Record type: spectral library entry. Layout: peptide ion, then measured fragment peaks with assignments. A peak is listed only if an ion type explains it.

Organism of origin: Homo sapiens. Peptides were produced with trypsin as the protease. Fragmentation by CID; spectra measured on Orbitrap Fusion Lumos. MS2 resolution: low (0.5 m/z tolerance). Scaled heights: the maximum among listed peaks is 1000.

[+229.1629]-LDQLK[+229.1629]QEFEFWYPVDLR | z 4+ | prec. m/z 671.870
<pre>
288.2 69 y2
300.2 142 y5^2
381.9 127 y6^2
474.9 84 y7^2
528.9 149 b5^2
548.5 85 y8^2
599.3 841 y5
600.3 216 y5+i
612.9 73 y9^2
663.0 283 y13^3
731.2 153 b8^2
762.4 332 y6
763.4 64 y6+i
795.5 638 b9^2
869.1 1000 b10^2
948.4 181 y7
962.2 865 b11^2
1043.7 320 b12^2
1095.5 76 y8
</pre>
Assignment confidence: very high

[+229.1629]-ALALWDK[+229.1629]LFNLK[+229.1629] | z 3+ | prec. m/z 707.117
<pre>
376.4 171 y1
489.3 127 y2
598.5 128 b4
611.2 1000 y6^2
668.4 172 y7^2
685.8 626 b8^2
750.5 172 y4
759.1 152 b9^2
816.1 276 b10^2
899.5 383 b6
</pre>
Assignment confidence: high

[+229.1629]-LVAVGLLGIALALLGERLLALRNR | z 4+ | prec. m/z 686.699
<pre>
513.3 168 b3
599.4 205 y10^2
612.4 95 b4
617.2 209 y17^3
629.4 69 y5
651.4 62 b5-H2O
660.9 79 b12^2
669.5 794 b5
670.6 158 b5+i
711.6 99 y20^3
712.6 213 y12^2
717.6 61 b13^2
744.8 67 y21^3
748.1 432 y13^2
768.3 84 y22^3
782.5 617 b6
783.5 226 b6+i
801.4 119 y23^3
804.7 546 y14^2
840.2 839 y15^2
895.5 169 b7
896.6 229 y16^2
925.3 1000 y17^2
952.6 515 b8
953.6 132 b8+i
981.8 283 y18^2
1001.6 59 b18^2
1066.8 95 y20^2
</pre>
Assignment confidence: very high

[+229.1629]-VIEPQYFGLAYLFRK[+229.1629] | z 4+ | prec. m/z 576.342
<pre>
376.3 881 y1
377.2 42 y1+i
442.3 43 b2
448.6 107 y9^3
478.4 99 y5^2
480.4 650 b6^2
503.2 240 y10^3
514.0 246 y6^2
532.3 114 y2
553.8 219 b7^2
570.4 140 y7^2
571.3 203 b3
582.4 48 b8^2
599.0 1000 y8^2
638.8 57 b9^2
672.7 980 y9^2
754.1 916 y10^2
796.4 285 b5
797.4 103 b5+i
812.5 47 b12^2
959.5 65 b6
</pre>
Assignment confidence: very high

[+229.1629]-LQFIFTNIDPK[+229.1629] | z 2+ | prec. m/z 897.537
<pre>
376.2 40 y1
471.3 29 b2
473.3 627 y2
474.3 32 y2+i
588.3 16 y3
618.4 45 b3
731.4 77 b4
798.4 24 y5-NH3
878.5 49 b5
888.7 34 parent-H2O^2
979.5 37 b6
1063.6 54 y7
1093.6 34 b7
1094.6 13 b7+i
1176.6 25 y8
1206.6 62 b8
1207.6 13 b8+i
1304.7 33 b9-NH3
1321.7 1000 b9
1322.7 126 b9+i
</pre>
Assignment confidence: very high